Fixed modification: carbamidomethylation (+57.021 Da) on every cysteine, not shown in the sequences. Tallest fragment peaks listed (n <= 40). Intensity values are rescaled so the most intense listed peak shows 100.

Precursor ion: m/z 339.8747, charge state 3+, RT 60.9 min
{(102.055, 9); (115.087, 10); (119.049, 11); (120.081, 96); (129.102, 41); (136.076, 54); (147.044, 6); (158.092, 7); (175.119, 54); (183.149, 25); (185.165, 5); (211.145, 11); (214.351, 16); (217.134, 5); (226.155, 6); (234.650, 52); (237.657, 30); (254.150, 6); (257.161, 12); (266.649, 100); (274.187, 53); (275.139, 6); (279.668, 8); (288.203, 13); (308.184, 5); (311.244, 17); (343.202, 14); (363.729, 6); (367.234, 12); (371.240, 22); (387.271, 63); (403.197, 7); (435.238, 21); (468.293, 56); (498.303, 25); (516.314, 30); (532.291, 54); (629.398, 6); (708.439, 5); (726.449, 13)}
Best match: YKPIEIVR [0.99]
Molecular formula: C48H80N12O12; Precursor mass error: +0.4 ppm; Backbone bonds with an ion: 6 of 7; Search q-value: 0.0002; Protein: Acetolactate synthase small subunit (ilvN, B9L9A5); Position in protein: 138-145; Measured neutral mass: 1016.602 Da
Explained peaks: 387.271 y3, 136.076 imm. Y, 175.119 y1, 274.187 y2, 516.314 y4, 498.303 y4-H2O, 726.449 y6, 257.161 y2-NH3, 102.055 imm. E, 158.092 y1-NH3, 629.398 y5, 275.139 b2-NH3, 363.729 y6^2, 708.439 y6-H2O

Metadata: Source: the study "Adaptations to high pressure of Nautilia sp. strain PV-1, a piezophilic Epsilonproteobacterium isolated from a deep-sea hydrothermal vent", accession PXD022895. Sample origin: Nautilia sp. PV-1. Sample conditions: strain: PV-1; material: cells; genome: NZ_CP026530. The digest was prepared with trypsin. Note that the instrument was Q Exactive HF.